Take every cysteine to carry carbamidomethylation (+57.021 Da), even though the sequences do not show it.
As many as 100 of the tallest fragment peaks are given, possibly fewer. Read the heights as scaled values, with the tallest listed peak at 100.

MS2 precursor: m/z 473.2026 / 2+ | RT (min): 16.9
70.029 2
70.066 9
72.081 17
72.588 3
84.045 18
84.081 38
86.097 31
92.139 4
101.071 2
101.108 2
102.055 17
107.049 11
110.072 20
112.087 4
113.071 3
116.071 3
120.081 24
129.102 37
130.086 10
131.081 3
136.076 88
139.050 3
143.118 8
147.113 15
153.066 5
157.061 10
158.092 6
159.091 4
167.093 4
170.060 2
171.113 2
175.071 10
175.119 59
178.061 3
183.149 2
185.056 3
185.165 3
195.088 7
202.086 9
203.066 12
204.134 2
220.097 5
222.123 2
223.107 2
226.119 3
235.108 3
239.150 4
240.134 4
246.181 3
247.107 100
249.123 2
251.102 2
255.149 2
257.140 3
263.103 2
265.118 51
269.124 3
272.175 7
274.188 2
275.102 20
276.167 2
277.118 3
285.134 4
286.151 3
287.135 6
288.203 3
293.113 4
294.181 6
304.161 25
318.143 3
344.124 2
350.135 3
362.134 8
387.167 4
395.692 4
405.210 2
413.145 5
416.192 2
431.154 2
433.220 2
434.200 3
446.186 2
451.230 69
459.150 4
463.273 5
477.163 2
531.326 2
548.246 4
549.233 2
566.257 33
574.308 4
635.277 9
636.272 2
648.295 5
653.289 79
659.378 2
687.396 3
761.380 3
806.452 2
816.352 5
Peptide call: EYSDFER - very high, 99%
PTMs: none
Elemental formula: C41H56N10O16
Error: +3.2 ppm
Bond coverage: 6 of 6
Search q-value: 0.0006
Measured neutral mass: 944.391 Da
Annotation: Imm-Y at 136.076, y5+ at 653.289, y3+ at 451.230, y1+ at 175.119, a2+ at 265.118, y4+ at 566.257, y2+ at 304.161, Imm-F at 120.081, b2-H2O+ at 275.102, Imm-E-H2O at 84.045, a1+ at 102.055, internal SD at 203.066, internal SD-CO at 175.071, y5-H2O+ at 635.277, b3-H2O+ at 362.134, y1-NH3+ at 158.092, y2-NH3+ at 287.135, y6+ at 816.352, Imm-R-NH3 at 112.087, b2+ at 293.113, y4-H2O+ at 548.246, internal DF-CO at 235.108, y2-H2O+ at 286.151, y3-NH3+ at 434.200, internal FE at 277.118, internal SDF at 350.135, internal SD-H2O at 185.056, y5-H2O++ at 318.143, b4-H2O+ at 477.163, internal FE-CO at 249.123, y3-H2O+ at 433.220, y4-NH3+ at 549.233, internal YS-CO at 223.107, internal YS at 251.102, internal DF at 263.103

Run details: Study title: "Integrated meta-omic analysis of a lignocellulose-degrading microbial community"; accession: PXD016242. Sample details: organism: SEM1b microbial consortium (Ruminiclostridium thermocellum, Coprothermobacter proteolyticus, Methanothermobacter thermautotrophicus and others); material: cells from culture; medium: spruce cellulose medium; time: 23 h. Digestion was done with trypsin. Measured on Q Exactive (HCD).